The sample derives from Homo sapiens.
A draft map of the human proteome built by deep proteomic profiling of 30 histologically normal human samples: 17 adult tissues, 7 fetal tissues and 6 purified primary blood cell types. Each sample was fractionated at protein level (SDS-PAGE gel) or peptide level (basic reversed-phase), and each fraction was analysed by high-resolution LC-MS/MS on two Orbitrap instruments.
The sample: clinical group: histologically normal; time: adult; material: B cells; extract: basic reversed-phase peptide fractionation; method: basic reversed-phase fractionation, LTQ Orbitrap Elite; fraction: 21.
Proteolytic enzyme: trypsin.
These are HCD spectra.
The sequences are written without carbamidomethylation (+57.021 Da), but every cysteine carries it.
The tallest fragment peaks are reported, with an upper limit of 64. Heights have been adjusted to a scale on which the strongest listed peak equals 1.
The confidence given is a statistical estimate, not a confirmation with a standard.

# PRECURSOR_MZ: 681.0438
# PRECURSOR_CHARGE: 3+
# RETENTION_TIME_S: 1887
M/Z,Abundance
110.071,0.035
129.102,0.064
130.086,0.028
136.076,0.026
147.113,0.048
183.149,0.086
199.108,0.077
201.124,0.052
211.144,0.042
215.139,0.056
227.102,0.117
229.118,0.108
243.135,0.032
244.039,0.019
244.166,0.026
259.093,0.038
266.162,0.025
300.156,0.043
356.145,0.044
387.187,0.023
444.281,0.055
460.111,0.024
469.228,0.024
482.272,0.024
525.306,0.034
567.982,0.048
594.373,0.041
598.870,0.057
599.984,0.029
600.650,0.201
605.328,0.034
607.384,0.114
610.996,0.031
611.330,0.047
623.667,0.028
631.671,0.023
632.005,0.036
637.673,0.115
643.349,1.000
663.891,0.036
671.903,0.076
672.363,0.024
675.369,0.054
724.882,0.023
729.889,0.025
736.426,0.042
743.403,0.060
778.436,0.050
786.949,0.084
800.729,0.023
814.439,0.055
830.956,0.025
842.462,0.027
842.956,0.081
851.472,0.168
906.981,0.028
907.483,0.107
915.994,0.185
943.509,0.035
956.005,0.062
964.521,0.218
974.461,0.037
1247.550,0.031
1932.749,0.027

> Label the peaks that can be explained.
y1: 147.113
y2: 244.166
y5: 594.373
y10++: 607.384
y11++: 671.903
y12++: 736.426
y13++: 786.949
y14++: 851.472
y14+++: 567.982
y15++: 915.994
y15+++: 610.996
y16++: 964.521
y16+++: 643.349
b2: 211.144
b4: 469.228
y1-H2O: 129.102
y1-NH3: 130.086
y10-NH3++: 598.870
y13-NH3++: 778.436
y14-H2O++: 842.462
y14-NH3++: 842.956
y15-H2O++: 906.981
y15-NH3++: 907.483
y16-NH3++: 956.005
a2: 183.149
precursor-NH3+++: 675.369
int PEE: 356.145
y15+++ iso1: 611.330

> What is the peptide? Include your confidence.
IPEETEEPIRPRPPRPK (very high, 99%)